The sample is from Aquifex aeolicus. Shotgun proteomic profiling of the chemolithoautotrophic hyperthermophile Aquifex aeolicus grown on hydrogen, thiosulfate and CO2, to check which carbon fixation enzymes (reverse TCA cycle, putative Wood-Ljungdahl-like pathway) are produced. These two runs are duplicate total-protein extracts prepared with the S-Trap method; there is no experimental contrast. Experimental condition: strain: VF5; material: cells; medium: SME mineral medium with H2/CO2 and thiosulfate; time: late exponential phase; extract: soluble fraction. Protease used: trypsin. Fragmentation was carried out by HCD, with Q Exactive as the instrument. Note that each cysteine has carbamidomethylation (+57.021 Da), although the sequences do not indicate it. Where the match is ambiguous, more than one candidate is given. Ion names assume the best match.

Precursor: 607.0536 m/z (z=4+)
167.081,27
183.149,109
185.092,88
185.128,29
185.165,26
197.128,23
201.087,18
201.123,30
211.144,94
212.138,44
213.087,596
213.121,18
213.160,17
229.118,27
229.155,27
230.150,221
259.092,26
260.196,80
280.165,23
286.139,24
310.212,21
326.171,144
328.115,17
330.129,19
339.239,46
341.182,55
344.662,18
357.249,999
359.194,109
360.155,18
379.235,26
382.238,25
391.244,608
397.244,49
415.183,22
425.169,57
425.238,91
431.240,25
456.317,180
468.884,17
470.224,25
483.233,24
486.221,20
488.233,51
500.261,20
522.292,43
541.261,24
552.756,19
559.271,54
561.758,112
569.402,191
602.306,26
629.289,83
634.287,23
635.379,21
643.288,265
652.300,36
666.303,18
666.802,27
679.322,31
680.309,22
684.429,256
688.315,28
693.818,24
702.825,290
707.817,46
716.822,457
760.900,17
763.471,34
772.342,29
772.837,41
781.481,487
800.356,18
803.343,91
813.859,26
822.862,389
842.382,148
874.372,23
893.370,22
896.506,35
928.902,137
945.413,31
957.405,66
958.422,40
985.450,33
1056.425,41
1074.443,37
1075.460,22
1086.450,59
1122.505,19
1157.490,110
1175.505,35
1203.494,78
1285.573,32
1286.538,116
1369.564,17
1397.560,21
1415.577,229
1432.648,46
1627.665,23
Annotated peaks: 260.196 y2; 357.249 y3; 456.317 y4; 569.402 y5; 684.429 y6; 781.481 y7; 391.244 y7^2+; 896.506 y8; 230.150 b2; 359.194 b3; 488.233 b4; 559.271 b5; 688.315 b6; 344.662 b6^2+; 803.343 b7; 1122.505 b9; 561.758 b9^2+; 1285.573 b10; 643.288 b10^2+; 1432.648 b11; 716.822 b11^2+; 822.862 b13^2+; 928.902 b15^2+; 985.450 b16^2+; 339.239 y3-18; 763.471 y7-18; 382.238 y7-18^2+; 212.138 b2-18; 213.121 b2-17; 341.182 b3-18; 470.224 b4-18; 541.261 b5-18; 552.756 b9-18^2+; 634.287 b10-18^2+; 707.817 b11-18^2+; 813.859 b13-18^2+; 183.149 int. PL-28; 185.092 int. PD-28; 185.165 int. LV-28; 197.128 int. VP; 201.087 int. EA; 201.123 int. DL-28; 211.144 int. PL; 213.087 int. PD; 213.160 int. LV; 229.118 int. DL; 259.092 int. EE; 310.212 int. LVP; 326.171 int. PDL; 328.115 int. DPD; 330.129 int. EEA; 360.155 int. FPD; 425.169 int. PDPD; 425.238 int. PDLV; 483.233 int. YRY; 522.292 int. PDLVP; 635.379 int. PDLVPL
ID: TKEEAEDYRYFPDPDLVPLK (99%)
PTMs: none | Molecular formula: C111H165N25O36 | Theoretical neutral mass: 2424.1849 Da | Protein: Aspartyl/glutamyl-tRNA(Asn/Gln) amidotransferase subunit B (gatB, O66766) | Order not shown by the fragments: T1-K2, Y8-R9, L19-K20